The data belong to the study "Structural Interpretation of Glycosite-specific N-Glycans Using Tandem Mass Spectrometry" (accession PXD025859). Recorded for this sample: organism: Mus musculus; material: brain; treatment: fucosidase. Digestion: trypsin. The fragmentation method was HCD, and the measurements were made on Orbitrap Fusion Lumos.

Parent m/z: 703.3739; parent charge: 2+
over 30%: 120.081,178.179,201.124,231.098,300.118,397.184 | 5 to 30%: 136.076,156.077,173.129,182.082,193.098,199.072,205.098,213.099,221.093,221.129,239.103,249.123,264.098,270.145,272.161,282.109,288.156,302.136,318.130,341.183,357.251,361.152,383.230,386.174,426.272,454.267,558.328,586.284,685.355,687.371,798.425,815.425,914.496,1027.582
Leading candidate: GYGTLVQEGGSPIK (0.99)
Modified residues: none
Molecular formula: C62H100N16O21
Intensity explained: 20%
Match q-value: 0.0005
Observed mass: 1404.733 Da
Cleavage: one end was not made by the enzyme
Residues the ladder does not order: G1-Y2, G3-T4, G9-S11, P12-K14
Fragment matches: 136.076 (Imm-Y), 193.098 (a2), 221.093 (b2), 357.251 (y3), 361.152 (b4-H2O), 426.272 (y4-H2O), 558.328 (y6), 687.371 (y7), 815.425 (y8), 914.496 (y9), 1027.582 (y10)